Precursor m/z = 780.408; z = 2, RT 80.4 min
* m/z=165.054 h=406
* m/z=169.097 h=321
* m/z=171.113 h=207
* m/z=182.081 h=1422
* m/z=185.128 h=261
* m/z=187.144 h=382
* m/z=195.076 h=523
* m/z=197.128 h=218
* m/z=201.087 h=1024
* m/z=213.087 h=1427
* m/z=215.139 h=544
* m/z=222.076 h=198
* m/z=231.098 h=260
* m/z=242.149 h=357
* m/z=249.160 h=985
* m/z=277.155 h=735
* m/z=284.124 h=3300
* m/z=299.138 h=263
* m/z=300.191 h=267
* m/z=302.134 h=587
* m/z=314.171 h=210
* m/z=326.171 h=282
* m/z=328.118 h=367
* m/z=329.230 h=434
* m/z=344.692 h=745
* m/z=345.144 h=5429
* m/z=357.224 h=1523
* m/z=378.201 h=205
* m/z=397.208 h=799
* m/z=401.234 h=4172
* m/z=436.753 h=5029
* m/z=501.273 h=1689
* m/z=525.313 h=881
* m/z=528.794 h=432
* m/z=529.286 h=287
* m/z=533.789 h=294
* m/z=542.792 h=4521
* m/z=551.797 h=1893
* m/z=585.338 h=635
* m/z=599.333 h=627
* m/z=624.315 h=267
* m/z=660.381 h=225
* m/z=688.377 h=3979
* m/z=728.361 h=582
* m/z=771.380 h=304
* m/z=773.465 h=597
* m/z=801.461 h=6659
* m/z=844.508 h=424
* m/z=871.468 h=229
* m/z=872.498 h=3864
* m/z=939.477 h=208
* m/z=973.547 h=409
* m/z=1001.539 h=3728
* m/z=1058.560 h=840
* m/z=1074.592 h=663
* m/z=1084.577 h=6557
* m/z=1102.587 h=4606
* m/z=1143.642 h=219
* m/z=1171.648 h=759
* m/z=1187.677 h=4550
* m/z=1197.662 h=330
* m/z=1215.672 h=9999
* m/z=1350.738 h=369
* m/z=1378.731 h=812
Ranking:
1. RSIPAYLAETLYY, 99%
PTMs: none
Formula: C74H110N16O21
Calculated monoisotopic mass: 1558.8031 Da
Matched intensity: 91%
Bond coverage: 9 of 12
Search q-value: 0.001
Protein match: Annexin A5 (ANXA5, P08758)
Taxon: Homo sapiens
Precursor neutral mass: 1558.801 Da
Assignments: {"1215.672": "b11", "801.461": "b7", "1084.577": "b10-H2O", "345.144": "y2", "436.753": "b8++", "1102.587": "b10", "1187.677": "a11", "542.792": "b10-H2O++", "401.234": "b7++", "688.377": "b6", "872.498": "b8", "1001.539": "b9", "284.124": "internal AET-H2O", "551.797": "b10++", "501.273": "b9++", "357.224": "b3", "213.087": "internal ET-H2O", "182.081": "y1", "201.087": "internal AE", "249.160": "internal YL-CO", "525.313": "b5", "1378.731": "b12", "344.692": "b6++", "277.155": "internal YL", "1074.592": "a10", "599.333": "b11-H2O++", "773.465": "a7", "302.134": "internal AET", "215.139": "internal TL", "329.230": "a3", "844.508": "a8", "973.547": "a9", "187.144": "internal TL-CO", "1350.738": "a12", "1197.662": "b11-H2O", "169.097": "internal PA", "185.128": "internal LA", "231.098": "internal ET", "660.381": "a6", "197.128": "internal TL-H2O", "314.171": "internal LAE", "378.201": "internal TLY"}

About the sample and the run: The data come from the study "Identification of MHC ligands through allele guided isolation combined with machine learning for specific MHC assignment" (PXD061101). Organism of origin: Homo sapiens. Conditions of this sample: strain: LP-1; material: cell line MHC class I immunopeptides; extract: 35% acetonitrile C18 elution. Data were acquired on peptides that had not been treated with a protease. Data were collected with HCD fragmentation on Q Exactive.